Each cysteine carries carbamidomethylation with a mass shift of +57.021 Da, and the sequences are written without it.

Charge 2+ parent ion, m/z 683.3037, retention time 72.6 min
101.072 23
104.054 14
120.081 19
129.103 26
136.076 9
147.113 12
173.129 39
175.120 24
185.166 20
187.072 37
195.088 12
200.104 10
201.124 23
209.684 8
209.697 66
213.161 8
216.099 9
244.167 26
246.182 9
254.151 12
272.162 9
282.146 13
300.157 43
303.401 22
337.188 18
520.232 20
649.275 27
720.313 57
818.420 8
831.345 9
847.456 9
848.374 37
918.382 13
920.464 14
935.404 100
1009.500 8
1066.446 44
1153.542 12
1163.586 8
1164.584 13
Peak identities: {"175.120": "y1 +R", "520.232": "y4 +NAC", "649.275": "y5 +E", "720.313": "y6 +A", "848.374": "y7 +Q", "935.404": "y8 +S", "1066.446": "y9 +M", "187.072": "b2 +EG", "300.157": "b3 +L", "831.345": "y7-NH3", "918.382": "y8-NH3", "282.146": "b3-H2O", "272.162": "a3", "200.104": "internal QA", "216.099": "internal SQ", "101.072": "immonium Q", "104.054": "immonium M"}
Sequence: EGLMSQAENACR, 0.99
Mods: only the fixed ones
Calculated mass: 1364.5813 Da
Mass error: +8.5 ppm
Matched intensity: 55%
Species: Drosophila melanogaster
Order not fixed by the main ion series: E1-G2, N9-C11

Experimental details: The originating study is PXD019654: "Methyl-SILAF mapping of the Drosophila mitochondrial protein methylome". Sample from Drosophila melanogaster. The enzyme used for digestion was trypsin. Fragmented using HCD.